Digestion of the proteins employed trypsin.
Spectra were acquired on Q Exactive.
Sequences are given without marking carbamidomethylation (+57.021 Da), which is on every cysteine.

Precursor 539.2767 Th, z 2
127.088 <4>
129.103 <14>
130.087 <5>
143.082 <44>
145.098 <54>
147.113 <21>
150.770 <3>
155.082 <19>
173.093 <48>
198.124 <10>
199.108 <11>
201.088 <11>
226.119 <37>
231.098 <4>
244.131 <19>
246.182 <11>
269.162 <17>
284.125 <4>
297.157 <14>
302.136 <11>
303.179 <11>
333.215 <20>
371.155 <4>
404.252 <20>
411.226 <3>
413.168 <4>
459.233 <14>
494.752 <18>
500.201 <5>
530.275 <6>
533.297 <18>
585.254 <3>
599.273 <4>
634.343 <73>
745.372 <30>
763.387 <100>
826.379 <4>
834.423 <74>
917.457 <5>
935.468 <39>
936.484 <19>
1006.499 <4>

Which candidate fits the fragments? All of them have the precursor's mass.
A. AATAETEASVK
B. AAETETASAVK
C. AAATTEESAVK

Answer: A
Series b and y, matched ions: 12 for A, 6 for B and 8 for C.

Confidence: 0.99
Marked peaks: [(147.11, "y1"), (246.18, "y2"), (333.22, "y3"), (404.25, "y4"), (533.30, "y5"), (634.34, "y6"), (763.39, "y7"), (834.42, "y8"), (935.47, "y9"), (1006.50, "y10"), (143.08, "b2"), (244.13, "b3"), (129.10, "y1-H2O"), (130.09, "y1-NH3"), (745.37, "y7-H2O"), (917.46, "y9-H2O"), (459.23, "y9-H2O(2+)"), (494.75, "y10-H2O(2+)"), (226.12, "b3-H2O"), (297.16, "b4-H2O"), (530.28, "precursor-H2O(2+)"), (145.10, "int(AT-CO)"), (155.08, "int(AT-H2O)"), (173.09, "int(AT)"), (201.09, "int(AE)"), (231.10, "int(ET)"), (284.13, "int(TAE-H2O)"), (302.14, "int(TAE)")]